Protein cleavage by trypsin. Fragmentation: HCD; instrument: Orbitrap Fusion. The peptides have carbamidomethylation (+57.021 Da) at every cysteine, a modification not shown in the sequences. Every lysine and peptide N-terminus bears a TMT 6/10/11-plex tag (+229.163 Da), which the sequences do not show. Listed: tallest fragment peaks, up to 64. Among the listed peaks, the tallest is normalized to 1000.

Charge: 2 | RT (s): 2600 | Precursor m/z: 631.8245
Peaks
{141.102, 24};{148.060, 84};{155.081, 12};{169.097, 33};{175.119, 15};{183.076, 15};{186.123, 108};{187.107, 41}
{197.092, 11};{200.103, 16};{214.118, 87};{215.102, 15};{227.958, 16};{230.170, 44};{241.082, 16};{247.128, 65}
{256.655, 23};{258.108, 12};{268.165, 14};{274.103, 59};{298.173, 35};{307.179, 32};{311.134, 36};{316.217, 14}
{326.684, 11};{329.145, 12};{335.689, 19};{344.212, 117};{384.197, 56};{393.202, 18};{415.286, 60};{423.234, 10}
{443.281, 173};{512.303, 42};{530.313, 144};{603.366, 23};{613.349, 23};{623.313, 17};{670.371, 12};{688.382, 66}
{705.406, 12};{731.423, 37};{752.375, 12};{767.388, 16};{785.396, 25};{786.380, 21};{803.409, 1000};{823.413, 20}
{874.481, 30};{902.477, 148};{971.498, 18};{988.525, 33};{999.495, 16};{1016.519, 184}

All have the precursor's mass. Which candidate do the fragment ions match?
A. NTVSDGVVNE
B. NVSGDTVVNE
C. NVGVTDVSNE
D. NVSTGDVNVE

D; NVSTGDVNVE.

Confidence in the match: 0.99
Ion assignments: y1 = 148.060; int(VS-H2O) = 169.097; int(VN-CO) = 186.123; int(VS) = 187.107; int(VN) = 214.118; int(DV) = 215.102; cleaved tag = 230.170; y2 = 247.128; int(TGD) = 274.103; a1 = 316.217; int(DVN) = 329.145; b1 = 344.212; a2 = 415.286; b2 = 443.281; b3-H2O = 512.303; b3 = 530.313; b4-H2O = 613.349; parent-NH3(2+) = 623.313; b5-H2O = 670.371; b5 = 688.382; b6-H2O = 785.396; b6-NH3 = 786.380; b6 = 803.409; a7 = 874.481; b7 = 902.477; a8 = 988.525; b8-NH3 = 999.495; b8 = 1016.519